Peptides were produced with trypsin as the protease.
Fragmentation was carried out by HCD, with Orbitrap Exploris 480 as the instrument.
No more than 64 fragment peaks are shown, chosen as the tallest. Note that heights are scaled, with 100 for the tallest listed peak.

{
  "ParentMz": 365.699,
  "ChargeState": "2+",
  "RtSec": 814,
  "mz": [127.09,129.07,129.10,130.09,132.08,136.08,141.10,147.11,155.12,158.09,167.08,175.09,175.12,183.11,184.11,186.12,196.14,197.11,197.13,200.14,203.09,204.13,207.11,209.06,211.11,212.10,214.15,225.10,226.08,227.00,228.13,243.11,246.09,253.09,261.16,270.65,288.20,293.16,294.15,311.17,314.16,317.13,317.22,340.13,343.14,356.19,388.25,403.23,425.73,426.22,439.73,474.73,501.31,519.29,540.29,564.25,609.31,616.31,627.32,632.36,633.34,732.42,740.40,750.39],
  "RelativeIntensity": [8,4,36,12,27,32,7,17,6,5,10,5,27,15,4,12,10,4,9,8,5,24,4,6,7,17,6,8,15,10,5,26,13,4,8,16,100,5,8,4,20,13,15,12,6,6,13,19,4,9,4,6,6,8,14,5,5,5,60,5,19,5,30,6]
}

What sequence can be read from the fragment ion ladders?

The precursor sits at m/z 365.699 with charge 2+, so the neutral mass is 729.383 Da.

y series from the C-terminal end, starting value H2O + H+ (19.018):
y1 147.11: +128.09 = K
y2 204.13: +57.02 = G
y3 317.22: +113.09 = L/I
y4 388.25: +71.03 = A
y5 519.29: +131.04 = M
y6 633.34: +114.05 = N
Spacing between the final y ion and MH+: 97.05 = P

In the b series, reading runs from the N-terminus and begins at a proton (1.007):
b2 212.10: +211.09 = perhaps N + P (order unknown)
b3 343.14: +131.04 = M

The peptide PNMALGK is the match, with a theoretical mass of 729.384 Da. The masses do not tell L from I, so that choice is not read from the ladders.

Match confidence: confident
Fragment assignments:
147.11: y1
204.13: y2
317.22: y3
388.25: y4
519.29: y5
633.34: y6
212.10: b2
343.14: b3
129.10: y1-H2O
130.09: y1-NH3
186.12: y2-H2O
616.31: y6-NH3
184.11: a2